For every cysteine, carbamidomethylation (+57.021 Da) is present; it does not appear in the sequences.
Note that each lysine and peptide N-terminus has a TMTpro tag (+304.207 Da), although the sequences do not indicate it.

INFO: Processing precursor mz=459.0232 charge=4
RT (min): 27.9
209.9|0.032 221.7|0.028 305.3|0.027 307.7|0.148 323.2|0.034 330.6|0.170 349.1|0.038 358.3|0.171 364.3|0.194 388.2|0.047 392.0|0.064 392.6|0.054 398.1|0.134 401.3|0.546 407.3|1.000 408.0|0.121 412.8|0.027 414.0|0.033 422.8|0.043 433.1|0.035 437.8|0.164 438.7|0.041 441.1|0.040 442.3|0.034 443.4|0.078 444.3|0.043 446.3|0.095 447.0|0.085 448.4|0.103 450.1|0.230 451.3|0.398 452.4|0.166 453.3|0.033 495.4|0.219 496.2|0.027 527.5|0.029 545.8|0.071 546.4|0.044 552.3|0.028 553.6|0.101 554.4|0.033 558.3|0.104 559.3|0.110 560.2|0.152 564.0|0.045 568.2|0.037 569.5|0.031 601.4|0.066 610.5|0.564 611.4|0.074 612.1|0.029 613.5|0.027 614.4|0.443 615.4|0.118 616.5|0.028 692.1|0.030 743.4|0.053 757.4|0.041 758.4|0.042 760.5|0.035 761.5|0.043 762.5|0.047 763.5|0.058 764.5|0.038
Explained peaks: 451.3 y1+ +K, 614.4 y2+ +Y, 307.7 y2++, 743.4 y3+ +E, 422.8 y4++ +T, 442.3 b1+ +H, 437.8 b2++ +K, 495.4 b3++ +D, 364.3 b4+++ +T, 610.5 b5++ +E, 407.3 b5+++, 452.4 y1+ isotope, 615.4 y2+ isotope
ID: HKDTEYK 98%
Formula: C64[13C]21H136N14[15N]6O23
Monoisotopic mass: 1832.0614 Da
Share of listed intensity explained: 49%
Bonds covered: 6 of 6
Protein: Calmegin (CLGN, O14967)
Location: 500-506
Organism: Homo sapiens
Precursor neutral mass: 1832.064 Da
Residues the ladder does not order: none

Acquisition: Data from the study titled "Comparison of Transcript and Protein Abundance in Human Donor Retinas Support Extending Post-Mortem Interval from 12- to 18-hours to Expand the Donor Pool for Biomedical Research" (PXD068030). Sample species: Homo sapiens. Enzyme used for proteolysis: trypsin. Note that the data were acquired on Orbitrap Eclipse with CID fragmentation. Fragment tolerance: 0.5 m/z.